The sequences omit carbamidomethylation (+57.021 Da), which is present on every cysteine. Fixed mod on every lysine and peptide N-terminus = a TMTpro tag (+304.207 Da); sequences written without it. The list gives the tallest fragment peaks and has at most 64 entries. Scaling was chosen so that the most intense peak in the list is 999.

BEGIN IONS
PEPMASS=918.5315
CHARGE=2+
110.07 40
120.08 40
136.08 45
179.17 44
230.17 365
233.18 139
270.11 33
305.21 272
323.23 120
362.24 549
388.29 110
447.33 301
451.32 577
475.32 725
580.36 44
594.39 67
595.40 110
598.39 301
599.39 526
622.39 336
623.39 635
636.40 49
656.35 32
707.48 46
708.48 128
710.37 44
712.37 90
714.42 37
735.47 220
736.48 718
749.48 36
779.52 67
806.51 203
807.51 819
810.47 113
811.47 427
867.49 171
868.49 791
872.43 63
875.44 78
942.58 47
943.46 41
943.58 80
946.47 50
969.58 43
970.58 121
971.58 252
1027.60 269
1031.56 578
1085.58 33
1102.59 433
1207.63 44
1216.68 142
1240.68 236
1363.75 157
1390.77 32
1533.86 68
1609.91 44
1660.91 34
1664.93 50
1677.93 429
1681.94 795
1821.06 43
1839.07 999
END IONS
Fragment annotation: 120.08 [F immonium] | 136.08 [Y immonium] | 270.11 [GPD internal] | 305.21 [tag ion] | 362.24 [b1] | 447.33 [a2] | 451.32 [y1] | 475.32 [b2] | 594.39 [a3] | 598.39 [y2] | 622.39 [b3] | 707.48 [a4] | 735.47 [b4] | 806.51 [b5] | 810.47 [y4] | 867.49 [y5] | 969.58 [b6]
Best candidate: GIFLAYGPDFK (99%)
PTMs: only the fixed ones
Formula: C77[13C]14H136N14[15N]4O21
Mass error: +0.3 ppm
Bonds covered: 9 of 10
Protein: glycerophosphocholine cholinephosphodiesterase (ENPP6, A0A9F2QW06)
Species: Python bivittatus
Residues the ladder does not order: P8-D9

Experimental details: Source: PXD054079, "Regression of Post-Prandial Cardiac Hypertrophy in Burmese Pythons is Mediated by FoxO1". The material is from Python bivittatus. Protein cleavage by trypsin. Run on Q Exactive HF-X. Processing: isotope clusters collapsed and converted to charge 1; other peaks left as measured.